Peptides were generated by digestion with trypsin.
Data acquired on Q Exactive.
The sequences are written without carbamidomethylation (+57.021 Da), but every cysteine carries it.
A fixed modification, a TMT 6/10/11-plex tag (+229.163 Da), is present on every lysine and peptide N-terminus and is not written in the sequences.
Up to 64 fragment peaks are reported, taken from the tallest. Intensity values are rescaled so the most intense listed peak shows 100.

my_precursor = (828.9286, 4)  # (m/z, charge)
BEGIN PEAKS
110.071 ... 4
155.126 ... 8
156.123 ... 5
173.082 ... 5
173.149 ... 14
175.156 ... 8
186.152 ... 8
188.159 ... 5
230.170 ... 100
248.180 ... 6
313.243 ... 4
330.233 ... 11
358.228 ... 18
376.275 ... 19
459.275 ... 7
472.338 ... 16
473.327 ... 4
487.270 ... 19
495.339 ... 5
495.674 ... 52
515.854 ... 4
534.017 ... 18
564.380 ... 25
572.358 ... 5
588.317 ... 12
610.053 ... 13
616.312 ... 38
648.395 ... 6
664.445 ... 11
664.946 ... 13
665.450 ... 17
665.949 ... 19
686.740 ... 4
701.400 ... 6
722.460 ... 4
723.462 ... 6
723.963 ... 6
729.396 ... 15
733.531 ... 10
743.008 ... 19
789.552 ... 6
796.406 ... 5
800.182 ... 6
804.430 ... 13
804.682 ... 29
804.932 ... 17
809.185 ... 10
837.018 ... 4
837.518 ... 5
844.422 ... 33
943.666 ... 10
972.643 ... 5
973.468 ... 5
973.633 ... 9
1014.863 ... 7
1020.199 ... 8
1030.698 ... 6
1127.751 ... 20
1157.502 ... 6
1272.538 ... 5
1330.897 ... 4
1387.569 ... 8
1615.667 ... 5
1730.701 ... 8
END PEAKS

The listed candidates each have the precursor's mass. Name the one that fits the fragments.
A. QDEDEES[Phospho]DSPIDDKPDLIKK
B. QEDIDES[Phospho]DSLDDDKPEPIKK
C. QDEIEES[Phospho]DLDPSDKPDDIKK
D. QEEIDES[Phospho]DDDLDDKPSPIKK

D = QEEIDES[Phospho]DDDLDDKPSPIKK.

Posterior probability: 99%
Identified fragments:
| m/z | ion |
|---|---|
| 376.275 | y1 +K |
| 733.531 | y2 +K |
| 943.666 | y4 +PI |
| 472.338 | y4^2 |
| 1030.698 | y5 +S |
| 515.854 | y5^2 |
| 1127.751 | y6 +P |
| 564.380 | y6^2 |
| 743.008 | y7^2 +K |
| 495.674 | y7^3 |
| 534.017 | y8^3 +D |
| 572.358 | y9^3 +D |
| 610.053 | y10^3 +L |
| 648.395 | y11^3 +D |
| 686.740 | y12^3 +D |
| 358.228 | b1 +Q |
| 487.270 | b2 +E |
| 616.312 | b3 +E |
| 729.396 | b4 +I |
| 844.422 | b5 +D |
| 973.468 | b6 +E |
| 1157.502 | b8-H3PO4 |
| 1272.538 | b9-H3PO4 |
| 1387.569 | b10-H3PO4 |
| 1615.667 | b12-H3PO4 |
| 1730.701 | b13-H3PO4 |
| 330.233 | a1 |
| 459.275 | a2 |
| 588.317 | a3 |
| 701.400 | a4 |
| 804.430 | p-H3PO4^4 |
| 230.170 | whole tag |
| 804.682 | p-H3PO4^4+i |
| 804.932 | p-H3PO4^4+2i |